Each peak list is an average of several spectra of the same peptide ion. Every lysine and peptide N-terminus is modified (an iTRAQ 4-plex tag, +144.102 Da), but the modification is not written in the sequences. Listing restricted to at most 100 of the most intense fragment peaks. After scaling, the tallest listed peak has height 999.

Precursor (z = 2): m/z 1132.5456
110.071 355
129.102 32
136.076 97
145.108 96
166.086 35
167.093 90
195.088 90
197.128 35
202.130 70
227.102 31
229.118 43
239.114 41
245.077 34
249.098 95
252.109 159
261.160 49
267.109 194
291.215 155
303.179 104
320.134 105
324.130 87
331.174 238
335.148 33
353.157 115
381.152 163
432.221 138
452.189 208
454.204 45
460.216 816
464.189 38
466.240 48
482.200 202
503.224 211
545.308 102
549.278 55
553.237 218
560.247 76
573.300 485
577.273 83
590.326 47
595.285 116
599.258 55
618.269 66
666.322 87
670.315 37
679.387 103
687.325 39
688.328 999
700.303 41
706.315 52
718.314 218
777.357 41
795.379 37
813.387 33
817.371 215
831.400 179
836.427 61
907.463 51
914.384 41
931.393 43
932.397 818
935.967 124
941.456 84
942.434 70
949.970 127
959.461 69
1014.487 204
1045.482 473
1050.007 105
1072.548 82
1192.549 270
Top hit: GEELDEDLFLQLTGGHEAF (high, 99%)
PTMs: only the fixed ones
Elemental formula: C98[13C]3H150N23[15N]O35
Calculated mass: 2263.0766 Da
Matched intensity: 78%
Bond coverage: 17 of 18
Order taken from the database: T13-G14
Peak labels: 688.328 is b5, 932.397 is b7, 460.216 is b3, 573.300 is b4, 1045.482 is b8, 110.071 is H immonium, 1192.549 is b9, 331.174 is b2, 718.314 is y7, 817.371 is b6, 503.224 is y4, 1014.487 is b17^2+, 267.109 is int HE, 831.400 is y8, 381.152 is int GGHE, 252.109 is int GGH, 432.221 is a3, 949.970 is b16^2+, 353.157 is int TGGH, 1050.007 is b18^2+, 303.179 is a2, 545.308 is a4, 145.108 is intact tag, 249.098 is int HE-H2O, 195.088 is int GH, 167.093 is int GH-CO, 324.130 is int GHE, 941.456 is y9-H2O, 1072.548 is y10, 560.247 is y5, 942.434 is y9-NH3, 202.130 is b1, 959.461 is y9, 599.258 is y6-H2O, 261.160 is int LF, 229.118 is int LD, 914.384 is b7-H2O, 239.114 is int HE-CO, 700.303 is y7-H2O, 670.315 is b5-H2O, 166.086 is y1, 245.077 is int DE, 813.387 is y8-H2O

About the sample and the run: Species of origin: Plasmodium falciparum. How were the ions fragmented? By HCD.